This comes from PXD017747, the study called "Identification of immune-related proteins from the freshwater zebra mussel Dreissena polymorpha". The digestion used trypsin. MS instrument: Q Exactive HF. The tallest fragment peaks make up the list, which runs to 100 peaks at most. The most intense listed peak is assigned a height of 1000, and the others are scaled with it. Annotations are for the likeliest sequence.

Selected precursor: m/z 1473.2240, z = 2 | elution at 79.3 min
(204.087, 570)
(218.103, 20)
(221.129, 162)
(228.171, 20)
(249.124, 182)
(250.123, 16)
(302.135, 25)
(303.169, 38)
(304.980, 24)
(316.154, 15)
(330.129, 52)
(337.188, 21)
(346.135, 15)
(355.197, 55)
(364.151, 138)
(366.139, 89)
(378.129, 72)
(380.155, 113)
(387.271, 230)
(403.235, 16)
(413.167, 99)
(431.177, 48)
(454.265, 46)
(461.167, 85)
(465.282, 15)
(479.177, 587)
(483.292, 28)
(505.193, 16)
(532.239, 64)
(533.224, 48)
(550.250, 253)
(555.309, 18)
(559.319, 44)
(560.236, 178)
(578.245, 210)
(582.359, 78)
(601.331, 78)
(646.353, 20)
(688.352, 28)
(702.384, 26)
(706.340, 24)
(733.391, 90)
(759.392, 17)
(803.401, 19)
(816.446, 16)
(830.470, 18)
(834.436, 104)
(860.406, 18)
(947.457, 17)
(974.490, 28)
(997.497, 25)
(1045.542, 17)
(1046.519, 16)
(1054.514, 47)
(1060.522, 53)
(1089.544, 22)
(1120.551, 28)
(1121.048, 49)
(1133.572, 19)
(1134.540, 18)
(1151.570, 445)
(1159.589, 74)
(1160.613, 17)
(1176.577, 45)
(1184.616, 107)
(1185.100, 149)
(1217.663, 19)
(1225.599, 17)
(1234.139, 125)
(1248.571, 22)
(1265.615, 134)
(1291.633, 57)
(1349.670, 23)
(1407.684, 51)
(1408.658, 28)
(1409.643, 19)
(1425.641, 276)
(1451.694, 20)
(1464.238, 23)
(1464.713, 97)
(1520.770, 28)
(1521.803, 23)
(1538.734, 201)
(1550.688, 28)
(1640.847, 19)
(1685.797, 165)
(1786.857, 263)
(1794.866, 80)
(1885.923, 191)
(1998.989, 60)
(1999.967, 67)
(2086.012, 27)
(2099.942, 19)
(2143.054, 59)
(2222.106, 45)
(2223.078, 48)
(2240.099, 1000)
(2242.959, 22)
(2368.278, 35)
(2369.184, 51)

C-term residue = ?
R, that is, arginine.

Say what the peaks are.
2240.099 → y21
479.177 → b4
1151.570 → y11
1425.641 → y13
1786.857 → y16
550.250 → a5
387.271 → y3
578.245 → b5
1538.734 → y14
1885.923 → y17
249.124 → b2
560.236 → b5-H2O
1685.797 → y15
221.129 → a2
364.151 → b3
1265.615 → y12
1234.139 → y23^2+
1184.616 → y22^2+
834.436 → y8
1464.713 → p-NH3^2+
733.391 → y7
461.167 → b4-H2O
1794.866 → b16
1159.589 → b11
378.129 → FDD internal
1998.989 → y18
2143.054 → y20
1291.633 → y24^2+
355.197 → PGSI internal
1060.522 → b10
330.129 → DDV internal
1121.048 → y21^2+ 13C
2223.078 → y21-NH3
1054.514 → y10
454.265 → PGSIV internal
2222.106 → y21-H2O
559.319 → y5
1120.551 → y21^2+
2086.012 → y19
997.497 → y9
706.340 → b6
1464.238 → p-H2O^2+
1248.571 → y12-NH3
646.353 → y6
228.171 → VK internal
803.401 → b7
1133.572 → y11-H2O
1134.540 → y11-NH3
860.406 → b8
947.457 → b9
346.135 → b3-H2O

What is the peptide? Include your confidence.
TFDDVKPGSIVTFIC[Carbamidomethyl]NPGYTSSGDLVR
Certainty: almost certain, 99%

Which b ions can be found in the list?
b2, b3, b4, b5, b6, b7, b8, b9, b10, b11 and b16.